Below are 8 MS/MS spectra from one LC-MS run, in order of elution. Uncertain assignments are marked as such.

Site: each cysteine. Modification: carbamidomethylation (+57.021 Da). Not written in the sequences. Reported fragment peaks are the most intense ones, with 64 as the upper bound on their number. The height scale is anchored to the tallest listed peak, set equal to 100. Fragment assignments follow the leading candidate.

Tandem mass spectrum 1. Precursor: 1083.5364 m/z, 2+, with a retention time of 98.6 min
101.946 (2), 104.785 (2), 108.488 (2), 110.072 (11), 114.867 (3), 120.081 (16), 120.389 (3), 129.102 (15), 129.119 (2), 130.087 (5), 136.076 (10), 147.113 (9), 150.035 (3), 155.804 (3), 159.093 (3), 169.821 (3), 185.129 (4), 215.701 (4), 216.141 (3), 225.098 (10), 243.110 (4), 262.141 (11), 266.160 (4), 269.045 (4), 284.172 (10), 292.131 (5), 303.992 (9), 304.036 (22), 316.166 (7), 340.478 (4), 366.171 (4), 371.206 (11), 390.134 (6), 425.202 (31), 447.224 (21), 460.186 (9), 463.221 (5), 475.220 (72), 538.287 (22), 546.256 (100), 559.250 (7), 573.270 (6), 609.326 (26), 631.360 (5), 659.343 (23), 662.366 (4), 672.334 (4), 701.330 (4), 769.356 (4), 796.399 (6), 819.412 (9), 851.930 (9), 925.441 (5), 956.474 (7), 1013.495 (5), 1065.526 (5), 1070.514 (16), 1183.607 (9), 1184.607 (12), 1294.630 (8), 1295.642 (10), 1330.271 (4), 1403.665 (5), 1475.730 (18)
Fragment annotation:
147.113  y1 +K
284.172  y2 +H
371.206  y3 +S
631.360  y5 +FL
819.412  y7 +GM
956.474  y8 +H
1013.495  y9 +G
1070.514  y10 +G
1183.607  y11 +L
1475.730  y13 +YQ[Deamidated]
851.930  y16++ +GGI
463.221  b4
1403.665  b14
129.102  y1-H2O
130.087  y1-NH3
266.160  y2-H2O
1294.630  y12-H2O
1295.642  y12-NH3
316.166  b3-H2O
559.250  b6-H2O
672.334  b7-H2O
110.072  immonium H
120.081  immonium F
136.076  immonium Y
1184.607  y11 iso1
Suggested sequence: VSFEGGIYQ[Deamidated]LGGHGMFLSHK via the M+1 peak
Confidence: 0.65
Could also be: VSFEGGIYQLGGHGMFLSHK via the M+2 peak [0.25]
Observed mass: 2165.058 Da (M+1 peak)

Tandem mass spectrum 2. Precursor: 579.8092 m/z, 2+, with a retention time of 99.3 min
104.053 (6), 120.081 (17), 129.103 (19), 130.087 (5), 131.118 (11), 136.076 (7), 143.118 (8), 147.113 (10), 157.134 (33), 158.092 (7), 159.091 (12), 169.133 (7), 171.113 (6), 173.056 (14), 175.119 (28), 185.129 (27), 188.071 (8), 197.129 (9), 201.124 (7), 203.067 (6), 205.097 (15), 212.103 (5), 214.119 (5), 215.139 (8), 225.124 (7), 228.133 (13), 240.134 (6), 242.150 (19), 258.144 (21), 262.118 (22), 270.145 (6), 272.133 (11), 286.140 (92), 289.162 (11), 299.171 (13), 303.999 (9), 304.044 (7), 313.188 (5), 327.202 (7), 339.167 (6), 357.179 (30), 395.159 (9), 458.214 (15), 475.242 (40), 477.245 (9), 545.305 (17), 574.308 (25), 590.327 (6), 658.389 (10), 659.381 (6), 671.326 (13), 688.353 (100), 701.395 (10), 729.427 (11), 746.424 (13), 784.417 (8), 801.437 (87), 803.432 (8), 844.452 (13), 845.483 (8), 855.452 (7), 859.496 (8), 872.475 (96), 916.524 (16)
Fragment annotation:
175.119  y1 +R
289.162  y2 +N
475.242  y3 +W
574.308  y4 +V
688.353  y5 +N
801.437  y6 +I
872.475  y7 +A
173.056  b2 +DG
286.140  b3 +L
357.179  b4 +A
158.092  y1-NH3
272.133  y2-NH3
458.214  y3-NH3
671.326  y5-NH3
784.417  y6-NH3
855.452  y7-NH3
339.167  b4-H2O
258.144  a3
143.118  int. GL-CO
157.134  int. LA-CO
171.113  int. GL
185.129  int. LA
214.119  int. NV
228.133  int. IN
242.150  int. GLA
299.171  int. AIN
327.202  int. INV
159.091  immonium W
Suggested sequence: DGLAINVWNR via the M+1 peak
Confidence: 0.99
Could also be: n/a
PTMs: none
Molecular formula: C51H80N16O15
Observed mass: 1157.604 Da (M+1 peak)
Residues whose order the peaks leave open: D1-G2

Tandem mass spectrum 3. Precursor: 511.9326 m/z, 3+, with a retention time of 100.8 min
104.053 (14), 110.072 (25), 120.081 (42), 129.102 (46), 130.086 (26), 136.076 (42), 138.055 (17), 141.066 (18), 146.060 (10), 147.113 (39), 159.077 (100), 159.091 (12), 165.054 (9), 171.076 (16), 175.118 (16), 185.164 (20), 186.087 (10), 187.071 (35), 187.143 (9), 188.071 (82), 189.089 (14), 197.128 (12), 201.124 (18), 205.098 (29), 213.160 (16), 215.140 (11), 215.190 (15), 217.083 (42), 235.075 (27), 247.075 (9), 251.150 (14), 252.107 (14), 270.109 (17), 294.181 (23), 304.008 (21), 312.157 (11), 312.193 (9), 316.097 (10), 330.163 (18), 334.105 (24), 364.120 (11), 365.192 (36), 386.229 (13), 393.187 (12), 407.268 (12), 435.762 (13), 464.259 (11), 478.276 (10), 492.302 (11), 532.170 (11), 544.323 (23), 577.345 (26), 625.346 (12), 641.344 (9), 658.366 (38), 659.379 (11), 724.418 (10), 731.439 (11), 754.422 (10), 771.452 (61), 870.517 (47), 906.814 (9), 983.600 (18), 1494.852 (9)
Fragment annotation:
147.113  y1 +K
294.181  y2 +F
407.268  y3 +L
544.323  y4 +H
658.366  y5 +N
771.452  y6 +L
386.229  y6++
870.517  y7 +V
435.762  y7++
983.600  y8 +I
492.302  y8++
187.071  b2 +DA
334.105  b3 +M[Oxidation]
129.102  y1-H2O
130.086  y1-NH3
641.344  y5-NH3
754.422  y6-NH3
270.109  b3-CH4SO
316.097  b3-H2O
532.170  b5-H2O
159.077  a2
185.164  int. IV-CO
189.089  int. SE-CO
213.160  int. IV
217.083  int. SE
235.075  int. M[Oxidation]S
251.150  int. HL
252.107  int. NH
312.157  int. SEI-H2O
330.163  int. SEI
365.192  int. LNH
464.259  int. VLNH
478.276  int. LNHL
104.053  immonium M
110.072  immonium H
120.081  immonium F
Suggested sequence: DAM[Oxidation]SEIVLNHLFK via the M+1 peak
Confidence: 0.99
Could also be: n/a
PTMs: oxidation on M3
Molecular formula: C68H109N17O21S
Observed mass: 1532.776 Da (M+1 peak)
Residues whose order the peaks leave open: D1-A2, S4-E5

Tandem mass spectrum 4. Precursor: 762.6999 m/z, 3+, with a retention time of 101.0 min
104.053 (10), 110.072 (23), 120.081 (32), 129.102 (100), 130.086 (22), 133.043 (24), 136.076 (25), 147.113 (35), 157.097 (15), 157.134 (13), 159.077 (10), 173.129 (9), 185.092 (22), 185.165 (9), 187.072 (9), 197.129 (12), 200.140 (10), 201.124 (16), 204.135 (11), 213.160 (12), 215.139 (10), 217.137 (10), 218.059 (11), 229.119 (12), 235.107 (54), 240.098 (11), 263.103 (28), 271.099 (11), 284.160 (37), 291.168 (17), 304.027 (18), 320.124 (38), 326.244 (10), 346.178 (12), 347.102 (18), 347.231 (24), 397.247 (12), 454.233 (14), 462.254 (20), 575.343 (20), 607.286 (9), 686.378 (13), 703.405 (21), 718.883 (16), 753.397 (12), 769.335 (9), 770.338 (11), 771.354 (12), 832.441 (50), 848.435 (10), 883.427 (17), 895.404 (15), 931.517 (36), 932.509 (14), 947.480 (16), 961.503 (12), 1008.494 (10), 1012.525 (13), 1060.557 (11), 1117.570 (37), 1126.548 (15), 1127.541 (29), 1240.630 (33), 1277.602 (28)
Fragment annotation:
147.113  y1 +K
347.231  y3 +SI
462.254  y4 +D
575.343  y5 +L
703.405  y6 +Q
832.441  y7 +E
931.517  y8 +V
1060.557  y9 +E
1117.570  y10 +G
1277.602  y11 +C
200.140  b2 +AK
607.286  b5 +EFM
895.404  b8 +SNS
1008.494  b9 +L
129.102  y1-H2O
130.086  y1-NH3
686.378  y6-NH3
347.102  int. CGE
104.053  immonium M
120.081  immonium F
133.043  immonium C(cam)
Suggested sequence: AKEFMSNSLCGEVEQLDSIK via the M+1 peak
Confidence: 0.99
Could also be: n/a
PTMs: only the fixed ones
Molecular formula: C96H157N25O35S2
Observed mass: 2285.078 Da (M+1 peak)
Residues whose order the peaks leave open: A1-K2, E3-M5, S6-S8, S18-I19

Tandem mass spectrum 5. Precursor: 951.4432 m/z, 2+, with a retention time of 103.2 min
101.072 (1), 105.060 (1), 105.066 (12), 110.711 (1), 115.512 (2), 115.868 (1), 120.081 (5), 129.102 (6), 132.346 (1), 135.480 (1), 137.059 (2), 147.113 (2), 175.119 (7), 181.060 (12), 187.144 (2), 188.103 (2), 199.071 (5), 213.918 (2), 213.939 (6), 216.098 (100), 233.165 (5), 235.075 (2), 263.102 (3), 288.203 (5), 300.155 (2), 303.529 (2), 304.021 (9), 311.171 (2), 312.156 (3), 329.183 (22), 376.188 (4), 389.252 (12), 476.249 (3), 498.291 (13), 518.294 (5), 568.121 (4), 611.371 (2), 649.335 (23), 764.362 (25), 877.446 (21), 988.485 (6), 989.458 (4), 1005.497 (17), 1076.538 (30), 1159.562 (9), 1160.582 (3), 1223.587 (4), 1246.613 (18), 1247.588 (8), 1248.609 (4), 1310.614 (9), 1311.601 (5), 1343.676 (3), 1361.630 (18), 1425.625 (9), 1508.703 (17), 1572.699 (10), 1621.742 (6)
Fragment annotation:
175.119  y1 +R
288.203  y2 +L
389.252  y3 +T
518.294  y4 +E
649.335  y5 +M
764.362  y6 +D
877.446  y7 +I
1005.497  y8 +Q
1076.538  y9 +A
1223.587  y10 +M[Oxidation]
1310.614  y11 +S
1425.625  y12 +D
1572.699  y13 +F
216.098  b2 +SQ
329.183  b3 +I
476.249  b4 +F
988.485  y8-NH3
1246.613  y11-CH4SO
1361.630  y12-CH4SO
1508.703  y13-CH4SO
199.071  b2-NH3
311.171  b3-H2O
312.156  b3-NH3
188.103  a2
235.075  int. SM[Oxidation]
263.102  int. FD
376.188  int. IFD
101.072  immonium Q
120.081  immonium F
Suggested sequence: SQIFDSM[Oxidation]AQIDMETLR via the M+1 peak
Confidence: 0.99
Could also be: n/a
PTMs: oxidation on M7
Molecular formula: C79H129N21O29S2
Observed mass: 1900.872 Da (M+1 peak)
Residues whose order the peaks leave open: S1-Q2

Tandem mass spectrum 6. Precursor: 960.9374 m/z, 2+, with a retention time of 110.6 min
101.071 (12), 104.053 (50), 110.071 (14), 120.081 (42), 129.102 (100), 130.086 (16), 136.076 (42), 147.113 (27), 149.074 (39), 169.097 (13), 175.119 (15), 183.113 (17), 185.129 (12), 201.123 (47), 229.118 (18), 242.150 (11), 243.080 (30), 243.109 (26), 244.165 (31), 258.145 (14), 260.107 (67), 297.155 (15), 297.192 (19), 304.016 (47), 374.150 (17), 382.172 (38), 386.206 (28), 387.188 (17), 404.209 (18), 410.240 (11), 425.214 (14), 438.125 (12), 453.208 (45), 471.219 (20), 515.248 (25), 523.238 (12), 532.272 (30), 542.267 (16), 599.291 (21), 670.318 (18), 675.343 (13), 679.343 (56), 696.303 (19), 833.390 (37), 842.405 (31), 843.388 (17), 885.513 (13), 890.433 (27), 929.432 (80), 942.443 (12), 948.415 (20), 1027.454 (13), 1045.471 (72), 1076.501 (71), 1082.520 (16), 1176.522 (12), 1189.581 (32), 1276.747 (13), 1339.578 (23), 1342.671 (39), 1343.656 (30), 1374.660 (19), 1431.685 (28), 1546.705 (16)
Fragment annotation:
147.113  y1 +K
404.209  y3 +QE
532.272  y4 +Q
679.343  y5 +F
842.405  y6 +Y
929.432  y7 +S
1076.501  y8 +F
1189.581  y9 +L
1374.660  y11 +GQ
1431.685  y12 +G
1546.705  y13 +N[Deamidated]
260.107  b2 +MQ
374.150  b3 +N
129.102  y1-H2O
130.086  y1-NH3
258.145  y2-H2O
386.206  y3-H2O
387.188  y3-NH3
515.248  y4-NH3
243.080  b2-NH3
242.150  int. QL
243.109  int. QN
101.071  immonium Q
104.053  immonium M
120.081  immonium F
136.076  immonium Y
Suggested sequence: MQNN[Deamidated]GGQLFSYFQQEK via the M+1 peak
Confidence: 0.90
Could also be: n/a
PTMs: deamidation on N4
Molecular formula: C84H122N22O28S
Observed mass: 1919.860 Da (M+1 peak)
Residues whose order the peaks leave open: M1-Q2, G6-Q7, Q14-E15

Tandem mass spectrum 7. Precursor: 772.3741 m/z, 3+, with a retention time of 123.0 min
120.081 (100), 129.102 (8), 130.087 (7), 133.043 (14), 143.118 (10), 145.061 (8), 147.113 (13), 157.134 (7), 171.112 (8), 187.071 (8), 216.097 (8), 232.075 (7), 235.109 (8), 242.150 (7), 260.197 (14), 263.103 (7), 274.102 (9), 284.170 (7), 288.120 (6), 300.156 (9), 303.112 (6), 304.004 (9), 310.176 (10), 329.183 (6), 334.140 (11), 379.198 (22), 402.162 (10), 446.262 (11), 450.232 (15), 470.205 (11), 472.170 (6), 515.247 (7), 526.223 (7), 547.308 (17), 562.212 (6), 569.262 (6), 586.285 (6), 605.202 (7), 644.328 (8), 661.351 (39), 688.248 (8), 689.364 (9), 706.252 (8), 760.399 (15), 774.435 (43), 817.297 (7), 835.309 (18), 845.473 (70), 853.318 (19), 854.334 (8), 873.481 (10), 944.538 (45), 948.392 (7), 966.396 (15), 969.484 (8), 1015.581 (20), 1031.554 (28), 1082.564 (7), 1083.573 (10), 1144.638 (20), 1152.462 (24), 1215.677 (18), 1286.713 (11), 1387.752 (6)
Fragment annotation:
147.113  y1 +K
260.197  y2 +I
446.262  y4 +GE
547.308  y5 +T
661.351  y6 +N
774.435  y7 +L
845.473  y8 +A
944.538  y9 +V
1015.581  y10 +A
145.061  b2 +SG
274.102  b3 +E
605.202  b6 +SED
706.252  b7 +T
853.318  b8 +F
966.396  b9 +I
1152.462  b11 +AD
129.102  y1-H2O
130.087  y1-NH3
644.328  y6-NH3
1144.638  y11-H2O
472.170  b5-H2O
688.248  b7-H2O
835.309  b8-H2O
948.392  b9-H2O
143.118  int. AV-CO
171.112  int. AV
187.071  int. GE
216.097  int. NT
235.109  int. DF-CO
242.150  int. AVA
263.103  int. DF
288.120  int. TGE
300.156  int. IAD
329.183  int. LNT
334.140  int. ADF
402.162  int. NTGE
120.081  immonium F
Suggested sequence: SGESEDTFIADFAVALNTGEIK via the M+1 peak
Confidence: 0.99
Could also be: n/a
PTMs: none
Molecular formula: C101H156N24O38
Observed mass: 2314.100 Da (M+1 peak)
Residues whose order the peaks leave open: S1-G2, S4-D6, A10-D11, G19-E20

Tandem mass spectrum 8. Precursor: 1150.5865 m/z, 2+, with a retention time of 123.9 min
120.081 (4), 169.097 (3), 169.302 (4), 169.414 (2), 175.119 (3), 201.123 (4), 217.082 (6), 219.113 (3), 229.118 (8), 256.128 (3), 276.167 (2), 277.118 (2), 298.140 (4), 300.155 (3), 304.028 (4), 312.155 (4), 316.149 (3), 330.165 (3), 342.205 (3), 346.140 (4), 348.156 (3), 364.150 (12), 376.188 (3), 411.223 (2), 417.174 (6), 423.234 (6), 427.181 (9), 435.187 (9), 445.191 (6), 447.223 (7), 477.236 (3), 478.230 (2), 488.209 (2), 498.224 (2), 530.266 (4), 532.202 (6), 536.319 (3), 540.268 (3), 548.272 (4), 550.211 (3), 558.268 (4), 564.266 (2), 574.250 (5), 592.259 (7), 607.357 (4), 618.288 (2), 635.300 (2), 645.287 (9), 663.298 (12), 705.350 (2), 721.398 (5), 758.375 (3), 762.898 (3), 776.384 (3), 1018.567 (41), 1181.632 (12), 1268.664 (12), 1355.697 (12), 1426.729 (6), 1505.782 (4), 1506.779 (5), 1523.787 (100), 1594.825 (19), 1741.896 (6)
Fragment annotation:
175.119  y1 +R
276.167  y2 +T
423.234  y3 +F
536.319  y4 +L
607.357  y5 +A
721.398  y6 +N
1018.567  y9 +PSL
1181.632  y10 +Y
1268.664  y11 +S
1355.697  y12 +S
1426.729  y13 +A
1523.787  y14 +P
1594.825  y15 +A
1741.896  y16 +F
229.118  b2 +ID
342.205  b3 +L
705.350  b6 +SEF
776.384  b7 +A
1505.782  y14-H2O
411.223  b4-H2O
540.268  b5-H2O
758.375  b7-H2O
201.123  a2
169.097  int. AP
217.082  int. SE
219.113  int. FA
256.128  int. PAS
277.118  int. EF
298.140  int. DLS-H2O
312.155  int. LSE-H2O
316.149  int. DLS
330.165  int. LSE
346.140  int. SEF-H2O
348.156  int. EFA
364.150  int. SEF
435.187  int. SEFA
445.191  int. DLSE
477.236  int. LSEF
120.081  immonium F
1506.779  y14-H2O iso1
Suggested sequence: IDLSEFAPASSYPSLNALFTR via the M+1 peak
Confidence: 0.99
Could also be: n/a
PTMs: none
Molecular formula: C105H159N25O33
Observed mass: 2299.158 Da (M+1 peak)
Residues whose order the peaks leave open: I1-D2, S4-E5, P13-L15

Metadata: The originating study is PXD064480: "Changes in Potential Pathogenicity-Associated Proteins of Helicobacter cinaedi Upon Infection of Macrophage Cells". The sample under study is from Helicobacter cinaedi CCUG 18818 = ATCC BAA-847. Sample conditions: strain: ATCC BAA-847. Proteolysis was carried out with trypsin. Mass spectrometer used: Q Exactive HF.